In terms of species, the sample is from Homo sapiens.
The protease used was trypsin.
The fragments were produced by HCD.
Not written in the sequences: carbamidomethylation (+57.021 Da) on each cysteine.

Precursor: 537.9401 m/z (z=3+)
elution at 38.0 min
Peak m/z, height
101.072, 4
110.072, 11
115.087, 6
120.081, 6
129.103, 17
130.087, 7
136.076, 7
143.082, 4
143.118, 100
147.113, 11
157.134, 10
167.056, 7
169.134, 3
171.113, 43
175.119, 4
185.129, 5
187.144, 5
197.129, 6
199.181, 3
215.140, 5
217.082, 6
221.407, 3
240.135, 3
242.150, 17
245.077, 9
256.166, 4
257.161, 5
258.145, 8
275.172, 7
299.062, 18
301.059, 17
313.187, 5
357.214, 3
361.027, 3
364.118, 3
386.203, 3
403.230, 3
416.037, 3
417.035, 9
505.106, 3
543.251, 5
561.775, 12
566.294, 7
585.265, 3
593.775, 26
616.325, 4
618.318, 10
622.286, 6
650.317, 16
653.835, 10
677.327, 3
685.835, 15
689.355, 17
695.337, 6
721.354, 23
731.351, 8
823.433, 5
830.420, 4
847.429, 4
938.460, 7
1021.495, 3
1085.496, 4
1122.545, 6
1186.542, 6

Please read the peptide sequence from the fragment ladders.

The precursor is at m/z 537.9401, its charge is 3+, and its neutral mass is 1610.798 Da.

Series: y; read from: C-terminus; start: water plus a proton (19.018):
y1 147.113: +128.095 = K
y2 275.172: +128.059 = Q
y3 403.230: +128.058 = Q
y4 566.294: +163.064 = Y
y5 695.337: +129.043 = E
y6 823.433: +128.096 = K
y7 938.460: +115.027 = D
y8 1085.496: +147.036 = M(+15.99)
y9 1186.542: +101.046 = T
The whole peptide (MH+) lies 425.26 above the last y ion, matching residues left unassigned

Reading the b ions from the N-terminus, with a proton (1.007) as the start:
b2 171.113: +170.106 = a gap (could be A + V, or G + L/I, in either order)
b3 242.150: +71.037 = A
b4 313.187: +71.037 = A

The complement of y 1186.542 lies 113.08 from b 313.187: L/I

That gives [170.106 Da]AALTM[Oxidation]DKEYQQK; these steps do not settle the rest. Read L as L or I.

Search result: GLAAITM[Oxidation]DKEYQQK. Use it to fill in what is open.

170.106 Da is GL, whose residues add up to 170.106.
Whole peptide: calculated 1610.797 Da, measured 1610.798.

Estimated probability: 0.99
Fragment ions: 147.113 = y1; 275.172 = y2; 403.230 = y3; 566.294 = y4; 695.337 = y5; 823.433 = y6; 938.460 = y7; 1085.496 = y8; 543.251 = y8 2+; 1186.542 = y9; 593.775 = y9 2+; 650.317 = y10 2+; 685.835 = y11 2+; 721.354 = y12 2+; 171.113 = b2; 242.150 = b3; 313.187 = b4; 129.103 = y1-H2O; 130.087 = y1-NH3; 257.161 = y2-H2O; 258.145 = y2-NH3; 386.203 = y3-NH3; 677.327 = y5-H2O; 1021.495 = y8-CH4SO; 1122.545 = y9-CH4SO; 561.775 = y9-CH4SO 2+; 585.265 = y9-NH3 2+; 618.318 = y10-CH4SO 2+; 653.835 = y11-CH4SO 2+; 689.355 = y12-CH4SO 2+; 143.118 = a2; 115.087 = int. AA-CO; 143.082 = int. AA; 157.134 = int. LA-CO; 185.129 = int. LA; 187.144 = int. IT-CO; 197.129 = int. IT-H2O; 215.140 = int. IT; 256.166 = int. LAA; 357.214 = int. AAIT; 364.118 = int. TM[Oxidation]D; 101.072 = Imm-Q; 136.076 = Imm-Y